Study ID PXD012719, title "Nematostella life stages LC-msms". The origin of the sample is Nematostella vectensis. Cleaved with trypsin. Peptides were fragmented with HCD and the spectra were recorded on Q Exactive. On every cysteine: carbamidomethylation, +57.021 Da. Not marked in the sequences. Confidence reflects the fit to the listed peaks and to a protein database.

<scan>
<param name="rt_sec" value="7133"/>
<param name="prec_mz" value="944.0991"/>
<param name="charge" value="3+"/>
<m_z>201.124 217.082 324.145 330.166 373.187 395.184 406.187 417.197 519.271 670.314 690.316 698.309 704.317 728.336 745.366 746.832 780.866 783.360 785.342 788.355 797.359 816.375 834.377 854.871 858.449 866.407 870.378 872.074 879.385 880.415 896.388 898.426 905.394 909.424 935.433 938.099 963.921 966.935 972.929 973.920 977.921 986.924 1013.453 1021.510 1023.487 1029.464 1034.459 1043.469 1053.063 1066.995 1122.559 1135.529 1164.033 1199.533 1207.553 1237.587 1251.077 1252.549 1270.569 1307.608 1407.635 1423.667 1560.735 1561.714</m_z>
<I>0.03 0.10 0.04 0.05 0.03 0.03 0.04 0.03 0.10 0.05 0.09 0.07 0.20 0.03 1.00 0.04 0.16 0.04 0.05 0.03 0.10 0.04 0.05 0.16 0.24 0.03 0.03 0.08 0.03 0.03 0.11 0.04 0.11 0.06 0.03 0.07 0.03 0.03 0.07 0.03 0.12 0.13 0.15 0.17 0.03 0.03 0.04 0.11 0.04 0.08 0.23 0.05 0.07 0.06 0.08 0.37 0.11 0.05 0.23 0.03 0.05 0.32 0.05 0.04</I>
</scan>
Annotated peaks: 406.187 y3; 519.271 y4; 745.366 y6; 373.187 y6^2+; 858.449 y7; 1021.510 y8; 1122.559 y9; 1237.587 y10; 1423.667 y11; 1560.735 y12; 780.866 y12^2+; 909.424 y14^2+; 966.935 y15^2+; 1023.487 y16^2+; 1066.995 y17^2+; 1135.529 y18^2+; 1164.033 y19^2+; 1207.553 y20^2+; 1251.077 y21^2+; 834.377 y21^3+; 1307.608 y22^2+; 872.074 y22^3+; 217.082 b2; 330.166 b3; 417.197 b4; 698.309 b7; 785.342 b8; 898.426 b9; 1013.453 b10; 1199.533 b11; 1270.569 b12; 1407.635 b13; 704.317 b13^2+; 797.359 b14^2+; 854.871 b15^2+; 905.394 b16^2+; 986.924 b17^2+; 1043.469 b18^2+; 728.336 y6-NH3; 880.415 b9-H2O; 1252.549 b12-H2O; 788.355 b14-H2O^2+; 896.388 b16-H2O^2+; 977.921 b17-H2O^2+; 1034.459 b18-H2O^2+; 670.314 a7; 938.099 p-H2O^3+; 201.124 int(IS); 324.145 int(HW); 395.184 int(WAH)
ID: TDISSGHSIDWAHWDTYIPELACR (high, 99%)
Chemical formula: C125H180N34O40S
Calculated monoisotopic mass: 2829.2817 Da
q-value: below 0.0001
Measured neutral mass: 2829.275 Da
Order not shown by the fragments: T1-D2, P19-E20, A22-R24